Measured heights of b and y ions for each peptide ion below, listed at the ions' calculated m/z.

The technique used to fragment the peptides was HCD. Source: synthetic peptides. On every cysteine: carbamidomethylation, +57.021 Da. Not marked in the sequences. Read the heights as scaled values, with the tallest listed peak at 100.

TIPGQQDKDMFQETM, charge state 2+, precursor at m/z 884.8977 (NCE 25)
(150.058;4) = y1
(215.139;6) = b2
(251.106;7) = y2
(380.149;3) = y3
(508.207;4) = y4
(655.276;2) = y5
(695.327;2) = b12++
(759.848;2) = b13++
(777.832;100) = y13++
(810.372;2) = b14++
(1029.438;1) = y8
(1114.520;2) = b10
(1144.465;2) = y9
(1261.588;2) = b11
(1272.524;2) = y10
(1389.647;3) = b12
(1554.656;5) = y13

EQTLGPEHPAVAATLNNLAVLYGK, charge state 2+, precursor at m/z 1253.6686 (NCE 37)
(147.113;22) = y1
(204.134;77) = y2
(258.108;21) = b2
(359.156;22) = b3
(367.198;100) = y3
(472.240;6) = b4
(480.282;55) = y4
(529.262;7) = b5
(579.350;28) = y5
(650.387;23) = y6
(651.328;5) = b13++
(701.852;11) = b14++
(758.394;4) = b15++
(815.415;13) = b16++
(872.437;26) = b17++
(892.416;41) = b8
(928.979;14) = b18++
(991.557;6) = y9
(1060.506;11) = b10
(1159.574;31) = b11
(1230.611;17) = b12
(1301.648;21) = b13
(1402.696;9) = b14
(1515.780;13) = b15
(1517.869;5) = y15
(1614.921;10) = y16
(1629.823;8) = b16
(1743.866;7) = b17
(1927.987;7) = b19

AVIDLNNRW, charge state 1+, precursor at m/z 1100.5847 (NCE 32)
(171.113;6) = b2
(284.197;3) = b3
(361.198;3) = y2
(399.224;15) = b4
(475.241;4) = y3
(512.308;4) = b5
(589.284;5) = y4
(626.351;2) = b6
(702.368;100) = y5
(740.394;1) = b7
(817.395;4) = y6
(896.495;15) = b8

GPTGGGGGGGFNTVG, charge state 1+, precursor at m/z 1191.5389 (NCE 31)
(155.081;12) = b2
(256.129;22) = b3
(313.151;18) = b4
(370.172;16) = b5
(427.194;31) = b6
(484.215;46) = b7
(541.237;36) = b8
(598.258;51) = b9
(655.279;61) = b10
(765.353;16) = y9
(802.348;80) = b11
(822.374;16) = y10
(916.391;100) = b12
(936.417;21) = y12
(1017.438;47) = b13
(1037.465;15) = y13
(1116.507;35) = b14

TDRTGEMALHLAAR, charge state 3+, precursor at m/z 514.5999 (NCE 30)
(175.119;17) = y1
(246.156;6) = y2
(284.172;86) = y5++
(317.193;46) = y3
(330.651;3) = b6++
(340.714;18) = y6++
(373.183;3) = b3
(376.232;9) = y7++
(396.171;8) = b7++
(430.277;100) = y4
(431.690;10) = b8++
(441.753;13) = y8++
(474.231;3) = b4
(488.232;3) = b9++
(556.761;35) = b10++
(567.336;81) = y5
(585.308;5) = y11++
(613.303;10) = b11++
(648.822;5) = b12++
(660.295;30) = b6
(680.420;18) = y6
(684.340;4) = b13++
(720.872;2) = y13++
(751.457;9) = y7
(791.335;19) = b7
(862.372;48) = b8
(975.456;54) = b9